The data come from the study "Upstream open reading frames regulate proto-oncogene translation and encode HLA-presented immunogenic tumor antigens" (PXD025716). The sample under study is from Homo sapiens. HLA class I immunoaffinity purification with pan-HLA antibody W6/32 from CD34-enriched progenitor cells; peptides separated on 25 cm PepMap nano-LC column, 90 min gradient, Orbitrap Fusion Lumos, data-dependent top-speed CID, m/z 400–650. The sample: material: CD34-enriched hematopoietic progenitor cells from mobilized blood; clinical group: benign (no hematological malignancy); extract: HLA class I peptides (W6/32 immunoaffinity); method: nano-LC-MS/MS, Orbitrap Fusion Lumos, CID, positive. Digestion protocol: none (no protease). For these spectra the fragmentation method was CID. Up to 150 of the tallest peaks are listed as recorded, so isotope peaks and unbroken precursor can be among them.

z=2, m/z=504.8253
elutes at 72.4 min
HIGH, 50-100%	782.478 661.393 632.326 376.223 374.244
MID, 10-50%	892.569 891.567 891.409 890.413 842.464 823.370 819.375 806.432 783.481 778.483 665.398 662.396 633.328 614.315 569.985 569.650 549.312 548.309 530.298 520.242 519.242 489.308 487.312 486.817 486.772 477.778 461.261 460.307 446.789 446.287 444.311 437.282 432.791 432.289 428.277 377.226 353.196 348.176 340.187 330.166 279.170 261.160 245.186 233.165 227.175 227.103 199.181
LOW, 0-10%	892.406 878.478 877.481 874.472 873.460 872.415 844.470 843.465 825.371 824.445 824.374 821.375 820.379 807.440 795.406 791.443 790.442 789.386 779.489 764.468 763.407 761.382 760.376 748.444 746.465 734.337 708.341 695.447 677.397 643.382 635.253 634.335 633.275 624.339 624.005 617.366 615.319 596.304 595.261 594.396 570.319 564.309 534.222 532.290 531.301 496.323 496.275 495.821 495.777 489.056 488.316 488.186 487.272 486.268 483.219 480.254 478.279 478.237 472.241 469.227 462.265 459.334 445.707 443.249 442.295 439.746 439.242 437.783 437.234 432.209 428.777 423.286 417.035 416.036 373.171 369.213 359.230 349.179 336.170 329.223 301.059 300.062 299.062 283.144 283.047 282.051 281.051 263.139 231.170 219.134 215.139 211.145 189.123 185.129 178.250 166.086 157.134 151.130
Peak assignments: [(199.18, "a2"), (227.18, "b2"), (231.17, "y2"), (437.28, "b8-H2O²⁺"), (437.78, "b8-H2O²⁺ M+1"), (446.29, "b8²⁺"), (446.79, "b8²⁺ M+1"), (495.82, "parent-H2O²⁺"), (594.40, "y5"), (665.40, "b6"), (695.45, "y6"), (764.47, "y7-H2O"), (778.48, "b7"), (779.49, "b7 M+1"), (782.48, "y7"), (783.48, "y7 M+1"), (891.57, "b8"), (892.57, "b8 M+1")]
Putative peptide: LLSTLHLLV (0.90)
Mods: none
Elemental formula: C48H85N11O12
Explained intensity: 15%
Bonds covered: 6 of 8
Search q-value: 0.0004
From protein: Gamma-parvin (PARVG, Q9HBI0)
Probably mixed in: ALYTVIETV (2+, m/z 504.78): b2 185.13, y2 219.13, y3 348.18, y4 461.26, b5 548.31, b6 661.39, y7 824.45